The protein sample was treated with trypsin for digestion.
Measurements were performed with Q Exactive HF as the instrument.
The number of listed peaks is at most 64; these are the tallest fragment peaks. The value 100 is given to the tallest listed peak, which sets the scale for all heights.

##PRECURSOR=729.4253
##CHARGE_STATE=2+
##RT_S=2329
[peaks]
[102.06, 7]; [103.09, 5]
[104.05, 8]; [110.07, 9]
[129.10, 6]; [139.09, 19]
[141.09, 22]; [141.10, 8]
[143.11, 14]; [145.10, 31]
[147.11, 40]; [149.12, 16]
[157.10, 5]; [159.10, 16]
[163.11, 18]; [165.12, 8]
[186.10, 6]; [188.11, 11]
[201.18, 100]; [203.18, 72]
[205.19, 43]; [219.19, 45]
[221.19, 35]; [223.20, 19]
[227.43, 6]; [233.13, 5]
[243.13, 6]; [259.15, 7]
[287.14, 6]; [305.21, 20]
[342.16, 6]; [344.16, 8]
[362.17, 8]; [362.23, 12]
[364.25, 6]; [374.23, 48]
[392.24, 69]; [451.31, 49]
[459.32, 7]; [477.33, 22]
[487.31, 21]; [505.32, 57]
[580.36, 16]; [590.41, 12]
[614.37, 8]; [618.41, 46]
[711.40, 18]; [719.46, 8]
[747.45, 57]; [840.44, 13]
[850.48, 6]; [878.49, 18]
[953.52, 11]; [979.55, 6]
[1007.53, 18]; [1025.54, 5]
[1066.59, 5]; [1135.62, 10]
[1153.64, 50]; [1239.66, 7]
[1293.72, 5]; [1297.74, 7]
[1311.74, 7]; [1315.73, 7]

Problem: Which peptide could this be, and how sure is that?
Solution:
1. (itraq8)-SLLEMEK(itraq8): 99%

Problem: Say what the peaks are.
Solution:
451.31 → y1
580.36 → y2
711.40 → y3
840.44 → y4
953.52 → y5
392.24 → b1
505.32 → b2
618.41 → b3
747.45 → b4
878.49 → b5
1007.53 → b6
487.31 → b2-H2O
364.25 → a1
477.33 → a2
590.41 → a3
719.46 → a4
102.06 → imm. E
104.05 → imm. M
305.21 → whole tag

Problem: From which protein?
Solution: Protein phosphatase 1 regulatory subunit (A0A8C2NEM6), residues 1016 to 1022; it is shared, with other genes numbering 9.

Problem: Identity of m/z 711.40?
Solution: The identity of the m/z 711.40 peak is y3: the last 3 residues (MEK), charge 1+.